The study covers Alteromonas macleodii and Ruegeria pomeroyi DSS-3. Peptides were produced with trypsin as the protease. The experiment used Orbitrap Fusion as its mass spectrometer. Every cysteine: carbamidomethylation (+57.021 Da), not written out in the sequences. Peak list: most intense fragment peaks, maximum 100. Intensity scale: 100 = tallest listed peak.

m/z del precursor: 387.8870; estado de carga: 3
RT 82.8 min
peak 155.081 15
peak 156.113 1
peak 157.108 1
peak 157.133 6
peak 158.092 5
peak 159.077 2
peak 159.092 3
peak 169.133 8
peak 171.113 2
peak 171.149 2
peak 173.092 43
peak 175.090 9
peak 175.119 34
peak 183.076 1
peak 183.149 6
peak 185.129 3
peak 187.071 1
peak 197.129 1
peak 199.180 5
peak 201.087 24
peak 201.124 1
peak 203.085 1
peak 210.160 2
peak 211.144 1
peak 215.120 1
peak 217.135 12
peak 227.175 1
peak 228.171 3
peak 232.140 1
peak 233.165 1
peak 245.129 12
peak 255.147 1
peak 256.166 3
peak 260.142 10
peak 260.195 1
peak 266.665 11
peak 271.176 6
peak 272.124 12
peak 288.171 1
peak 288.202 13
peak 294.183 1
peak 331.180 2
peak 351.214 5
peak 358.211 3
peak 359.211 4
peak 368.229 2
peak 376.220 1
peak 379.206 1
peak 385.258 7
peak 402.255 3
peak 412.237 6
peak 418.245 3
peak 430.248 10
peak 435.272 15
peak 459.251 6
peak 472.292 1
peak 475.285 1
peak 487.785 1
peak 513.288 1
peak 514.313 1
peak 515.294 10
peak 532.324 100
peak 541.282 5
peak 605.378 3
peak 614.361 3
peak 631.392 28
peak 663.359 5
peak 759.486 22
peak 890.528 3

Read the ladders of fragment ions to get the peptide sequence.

The precursor is at m/z 387.8870, its charge is 3+, and its neutral mass is 1160.639 Da.

y series, reading in from the C-terminus, initial value water plus a proton (19.018):
y1 175.119: +156.101 = R
y2 288.202: +113.083 = L/I
y3 435.272: +147.070 = F
y4 532.324: +97.052 = P
y5 631.392: +99.068 = V
y6 759.486: +128.094 = K
y7 890.528: +131.042 = M
Delta (MH+ - last y): 271.12 = a gap (could be D + R, in either order)

Series: b; read from: N-terminus; start: a proton (1.007):
b2 201.087: +200.080 = a gap (could be A + E, in either order)
b3 272.124: +71.037 = A

Together the steps give [200.080]AMKVPFLR, with each open stretch written as its mass. L is written for L/I.

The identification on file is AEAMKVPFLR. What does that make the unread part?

AE weighs 200.080, for the gap of 200.080.
Total: 1160.638 Da calculated, 1160.639 Da from the precursor.

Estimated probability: 0.99
Peak assignments: y1 at 175.119, y2 at 288.202, y3 at 435.272, y4 at 532.324, y4^2+ at 266.665, y5 at 631.392, y6 at 759.486, y7 at 890.528, b2 at 201.087, b3 at 272.124, y1-18 at 157.108, y1-17 at 158.092, y2-17 at 271.176, y3-17 at 418.245, y4-18 at 514.313, y4-17 at 515.294, y5-17 at 614.361, b2-18 at 183.076, a2 at 173.092, internal VP-28 at 169.133, internal AM-28 at 175.090, internal VP at 197.129, internal AM at 203.085, internal PF-28 at 217.135, internal KV at 228.171, internal PF at 245.129, internal MK at 260.142, internal AMK at 331.180, internal PFL at 358.211, internal MKV at 359.211, internal AMKV at 430.248, internal KVPF at 472.292